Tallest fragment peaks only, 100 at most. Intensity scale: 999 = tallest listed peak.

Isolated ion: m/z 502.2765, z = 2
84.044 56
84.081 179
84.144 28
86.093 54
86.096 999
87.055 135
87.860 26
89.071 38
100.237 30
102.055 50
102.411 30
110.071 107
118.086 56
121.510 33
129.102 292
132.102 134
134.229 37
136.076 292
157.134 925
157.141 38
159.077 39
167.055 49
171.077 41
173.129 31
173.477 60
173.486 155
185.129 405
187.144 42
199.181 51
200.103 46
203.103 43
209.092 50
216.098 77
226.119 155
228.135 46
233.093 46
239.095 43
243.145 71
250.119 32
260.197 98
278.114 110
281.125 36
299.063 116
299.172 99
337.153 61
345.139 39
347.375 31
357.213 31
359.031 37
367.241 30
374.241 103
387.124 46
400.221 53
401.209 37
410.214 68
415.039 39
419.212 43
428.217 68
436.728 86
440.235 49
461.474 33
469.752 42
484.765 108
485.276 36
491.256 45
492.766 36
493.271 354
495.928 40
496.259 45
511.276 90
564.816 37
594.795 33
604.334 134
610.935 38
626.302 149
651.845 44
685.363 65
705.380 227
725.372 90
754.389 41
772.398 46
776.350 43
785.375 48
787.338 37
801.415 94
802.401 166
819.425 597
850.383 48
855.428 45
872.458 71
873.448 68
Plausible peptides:
1. ALNTTENKL (confidence 99%)
Molecular formula: C42H74N12O16
Explained intensity: 60%
Bond coverage: 6 of 8
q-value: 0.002
Source protein: M-phase phosphoprotein 9 (MPHOSPH9, Q99550)
Precursor neutral mass: 1002.538 Da
Order taken from the database: A1-L2, T5-E6
Identified fragments: 132.102 (y1+); 260.197 (y2+); 374.241 (y3+); 604.334 (y5+); 705.380 (y6+); 819.425 (y7+); 410.214 (y7++); 185.129 (b2+); 299.172 (b3+); 400.221 (b4+); 872.458 (b8+); 436.728 (b8++); 357.213 (y3-NH3+); 485.276 (y4-H2O+); 801.415 (y7-H2O+); 802.401 (y7-NH3+); 401.209 (y7-H2O++); 855.428 (b8-NH3+); 428.217 (b8-NH3++); 157.134 (a2+); 493.271 (prec-H2O++); 203.103 (int(TT)); 216.098 (int(NT)); 228.135 (int(LN)); 243.145 (int(NK)); 345.139 (int(TEN)); 84.044 (immonium E-H2O); 84.081 (immonium K-NH3); 86.096 (immonium L/I); 87.055 (immonium N); 102.055 (immonium E)

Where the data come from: The analysed material came from Homo sapiens. Recorded for this sample: run type: fraction series; strain: SK-N-MC expressing HLA-A*02:01; material: cells; health: Ewing sarcoma; treatment: interferon gamma; dose: 100 IU/mL; time: 24 h; extract: HLA class I peptides (bb7.2 immunoprecipitation); fraction: 2. Protease digestion: not performed. The measurements used Orbitrap Fusion as the mass spectrometer and HCD for fragmentation.